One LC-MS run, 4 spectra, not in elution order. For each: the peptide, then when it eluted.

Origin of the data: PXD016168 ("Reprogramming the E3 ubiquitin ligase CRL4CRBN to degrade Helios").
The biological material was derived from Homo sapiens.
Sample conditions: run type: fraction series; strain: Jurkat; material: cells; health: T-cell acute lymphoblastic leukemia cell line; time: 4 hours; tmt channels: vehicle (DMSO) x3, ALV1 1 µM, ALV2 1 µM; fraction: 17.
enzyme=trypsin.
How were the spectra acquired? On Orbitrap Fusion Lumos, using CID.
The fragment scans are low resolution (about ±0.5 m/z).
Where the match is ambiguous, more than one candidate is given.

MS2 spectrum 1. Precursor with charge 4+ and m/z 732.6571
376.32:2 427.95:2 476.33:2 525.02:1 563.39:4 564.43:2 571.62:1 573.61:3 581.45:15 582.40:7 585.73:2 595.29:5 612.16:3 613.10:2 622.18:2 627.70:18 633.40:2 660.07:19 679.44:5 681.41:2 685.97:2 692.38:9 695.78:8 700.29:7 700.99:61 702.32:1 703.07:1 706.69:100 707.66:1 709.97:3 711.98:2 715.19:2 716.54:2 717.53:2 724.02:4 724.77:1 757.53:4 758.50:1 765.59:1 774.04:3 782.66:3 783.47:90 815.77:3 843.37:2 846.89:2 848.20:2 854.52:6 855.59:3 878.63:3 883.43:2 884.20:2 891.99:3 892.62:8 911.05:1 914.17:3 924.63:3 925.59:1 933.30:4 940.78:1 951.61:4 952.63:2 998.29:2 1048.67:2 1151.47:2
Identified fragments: y4 = 476.33, y5 = 563.39, y7 = 757.53, y8 = 854.52, y9 = 951.61, b19(3+) = 692.38, b13-H2O(2+) or b22-H2O(3+) = 783.47, y5 iso1 = 564.43, y7 iso1 = 758.50, y8 iso1 = 855.59, y9 iso1 = 952.63
Best hit: [+229.1629]-SGPRPPLPPDRPSAGAPPPPPPSTSIR, 99%
Recorded at 59.8 min

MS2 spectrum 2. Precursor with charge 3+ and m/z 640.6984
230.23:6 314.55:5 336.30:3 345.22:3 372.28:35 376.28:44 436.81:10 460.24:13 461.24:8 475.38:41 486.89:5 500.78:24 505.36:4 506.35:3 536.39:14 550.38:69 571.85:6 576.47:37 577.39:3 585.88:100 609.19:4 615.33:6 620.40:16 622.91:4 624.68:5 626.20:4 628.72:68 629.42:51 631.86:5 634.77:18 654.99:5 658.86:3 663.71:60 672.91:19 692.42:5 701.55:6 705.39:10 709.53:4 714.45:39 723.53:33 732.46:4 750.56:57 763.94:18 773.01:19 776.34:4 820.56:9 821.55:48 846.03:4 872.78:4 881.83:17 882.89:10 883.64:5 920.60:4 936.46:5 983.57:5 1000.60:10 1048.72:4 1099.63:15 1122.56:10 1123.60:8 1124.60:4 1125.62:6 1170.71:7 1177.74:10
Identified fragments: y1 = 376.28, y2 = 475.38, y3 = 576.47, y5 = 750.56, y6 = 821.55, y7 = 920.60, y9 = 1048.72, y10 = 1177.74, b4(2+) = 372.28, b5(2+) = 436.81, b7 = 1000.60, b7(2+) = 500.78, b8 = 1099.63, b8(2+) = 550.38, b9 = 1170.71, b9(2+) = 585.88, b10(2+) = 629.42, b11(2+) = 672.91, b12(2+) = 723.53, b13(2+) = 773.01, y5-H2O = 732.46, b7-NH3 = 983.57, b10-H2O(2+) = 620.40, b12-H2O(2+) = 714.45, b13-H2O(2+) = 763.94, prec-H2O(3+) = 634.77, y3 iso1 = 577.39
Best hit: [+229.1629]-IREDEGAVASSTVK[+229.1629], 99%
Recorded at 40.8 min

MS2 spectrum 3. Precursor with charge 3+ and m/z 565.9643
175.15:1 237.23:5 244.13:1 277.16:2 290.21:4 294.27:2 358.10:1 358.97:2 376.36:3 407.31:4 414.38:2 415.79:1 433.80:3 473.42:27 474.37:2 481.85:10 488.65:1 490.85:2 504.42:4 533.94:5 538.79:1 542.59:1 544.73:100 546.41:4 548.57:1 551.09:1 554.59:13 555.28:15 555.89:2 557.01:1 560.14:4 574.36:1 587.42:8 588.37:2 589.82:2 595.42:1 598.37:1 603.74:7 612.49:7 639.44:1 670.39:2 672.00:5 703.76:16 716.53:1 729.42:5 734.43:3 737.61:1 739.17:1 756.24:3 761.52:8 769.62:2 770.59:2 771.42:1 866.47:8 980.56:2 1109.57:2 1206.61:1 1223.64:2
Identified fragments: y1 = 376.36, y2 = 473.42, y2(2+) = 237.23, y3 = 587.42, y3(2+) = 294.27, b2 = 414.38, b5 = 866.47, b5(2+) = 433.80, b6 = 980.56, b6(2+) = 490.85, b7 = 1109.57, b7(2+) = 555.28, b8 = 1223.64, b8(2+) = 612.49, b6-H2O(2+) = 481.85, prec-H2O(3+) = 560.14, y2 iso1 = 474.37, y3 iso1 = 588.37
Best hit: [+229.1629]-AIC[+57.0215]EYNENPK[+229.1629], 99%
Recorded at 42.6 min

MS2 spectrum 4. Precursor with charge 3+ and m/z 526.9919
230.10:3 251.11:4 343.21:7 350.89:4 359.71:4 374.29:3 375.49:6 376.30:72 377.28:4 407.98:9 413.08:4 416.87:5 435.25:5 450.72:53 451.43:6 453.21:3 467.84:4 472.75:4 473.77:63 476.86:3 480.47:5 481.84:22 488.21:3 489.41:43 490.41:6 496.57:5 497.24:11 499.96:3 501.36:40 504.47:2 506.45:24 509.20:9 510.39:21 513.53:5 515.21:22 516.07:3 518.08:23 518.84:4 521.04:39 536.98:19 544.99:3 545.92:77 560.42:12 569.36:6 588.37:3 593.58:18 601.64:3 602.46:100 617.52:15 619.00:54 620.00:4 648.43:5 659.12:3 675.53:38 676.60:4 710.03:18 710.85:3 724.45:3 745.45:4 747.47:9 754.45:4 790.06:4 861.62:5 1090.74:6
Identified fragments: y1 = 376.30, y2 = 489.41, y3 = 560.42, y4 = 617.52, y5(2+) = 359.71, y6(2+) = 416.87, b2 = 506.45, b4 = 648.43, b5 = 747.47, b5(2+) = 374.29, b6 = 861.62, b7(2+) = 481.84, b8(2+) = 510.39, b9 = 1090.74, b9(2+) = 545.92, b10(2+) = 602.46, y6-H2O(2+) = 407.98, b8-H2O(2+) = 501.36, b9-H2O(2+) = 536.98, b10-H2O(2+) = 593.58, prec-H2O(3+) = 521.04, y1 iso1 = 377.28, y2 iso1 = 490.41
Best hit: [+229.1629]-YLAAVNTGAIK[+229.1629], 99%
Recorded at 108.0 min